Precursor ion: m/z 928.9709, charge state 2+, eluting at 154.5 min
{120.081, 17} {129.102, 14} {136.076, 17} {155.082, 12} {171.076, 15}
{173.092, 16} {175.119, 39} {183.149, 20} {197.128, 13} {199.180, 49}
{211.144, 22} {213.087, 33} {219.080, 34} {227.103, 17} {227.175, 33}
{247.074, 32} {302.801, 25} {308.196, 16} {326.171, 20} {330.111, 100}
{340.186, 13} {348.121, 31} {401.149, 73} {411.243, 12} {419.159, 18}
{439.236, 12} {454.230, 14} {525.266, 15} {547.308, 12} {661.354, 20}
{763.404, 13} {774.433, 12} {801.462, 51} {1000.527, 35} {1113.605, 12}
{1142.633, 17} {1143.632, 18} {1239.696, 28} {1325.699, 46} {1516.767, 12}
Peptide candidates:
#1 DMTALPDLPELNASLEK 99%
Molecular formula: C80H133N19O29S
Mass error: +1.9 ppm
Intensity explained: 62%
Cleavages seen: 9 of 16
Protein match: Exported amino acid deaminase (PMI2149, B4F1F9)
Protein's organism: Proteus mirabilis
Observed mass: 1855.927 Da
Order not shown by the fragments: D1-M2, P6-D7, P9-E10, A13-K17
Fragment assignments:
{120.081, 17}[?] {129.102, 14}[y1-18] {136.076, 17}[?] {155.082, 12}[internal-TA-18] {171.076, 15}[?]
{173.092, 16}[internal-TA] {175.119, 39}[?] {183.149, 20}[internal-LP-28] {197.128, 13}[?] {199.180, 49}[?]
{211.144, 22}[internal-LP] {213.087, 33}[internal-PD] {219.080, 34}[a2] {227.103, 17}[internal-PE] {227.175, 33}[?]
{247.074, 32}[b2] {302.801, 25}[?] {308.196, 16}[?] {326.171, 20}[internal-LPD] {330.111, 100}[b3-18]
{340.186, 13}[internal-LPE] {348.121, 31}[b3] {401.149, 73}[b4-18] {411.243, 12}[?] {419.159, 18}[b4]
{439.236, 12}[?] {454.230, 14}[internal-PELN] {525.266, 15}[internal-PELNA] {547.308, 12}[y5] {661.354, 20}[y6]
{763.404, 13}[?] {774.433, 12}[y7] {801.462, 51}[?] {1000.527, 35}[y9] {1113.605, 12}[y10]
{1142.633, 17}[?] {1143.632, 18}[?] {1239.696, 28}[?] {1325.699, 46}[y12] {1516.767, 12}[?]
Probable second peptide in the scan: IIMEYLDERFPHPPLMPVYPVAR, 3+, precursor 928.49. Ions: y1 = 175.119; b2 = 227.175; b6 = 763.404; y7 = 801.462; y10 = 1142.633; y11 = 1239.696

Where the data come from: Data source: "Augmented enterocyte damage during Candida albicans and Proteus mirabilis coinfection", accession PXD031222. Organisms in this study: Candida albicans and Proteus mirabilis HI4320. Conditions of this sample: strain: HI4320; medium: KBM cell culture medium; treatment: none (unconditioned medium); time: 5 h. Protease for the digest: trypsin. The instrument in this experiment was Q Exactive HF.